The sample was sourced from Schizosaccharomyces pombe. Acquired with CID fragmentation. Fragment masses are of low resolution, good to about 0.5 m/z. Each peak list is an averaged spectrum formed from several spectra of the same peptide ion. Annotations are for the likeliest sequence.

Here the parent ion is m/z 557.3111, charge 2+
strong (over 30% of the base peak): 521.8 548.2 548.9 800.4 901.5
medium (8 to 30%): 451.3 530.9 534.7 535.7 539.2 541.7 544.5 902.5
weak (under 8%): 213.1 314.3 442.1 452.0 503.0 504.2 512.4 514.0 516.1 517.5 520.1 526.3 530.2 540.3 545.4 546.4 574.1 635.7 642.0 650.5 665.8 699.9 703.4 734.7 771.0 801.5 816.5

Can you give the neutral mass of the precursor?
A neutral mass of 1112.608 Da follows from (m/z − 1.00728) × 2.

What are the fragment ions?
517.5,y4
703.4,y6 +EG
800.4,y7 +P
901.5,y8 +T
451.3,y8 2+
213.1,b2 +LV
314.3,b3 +T
512.4,a5
548.2,parent-H2O 2+
801.5,y7 M+1
902.5,y8 M+1

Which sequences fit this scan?
LVTPEGLQEK (prob. 0.99)

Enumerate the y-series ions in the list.
y4, y6, y7 and y8.

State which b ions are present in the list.
b2 and b3.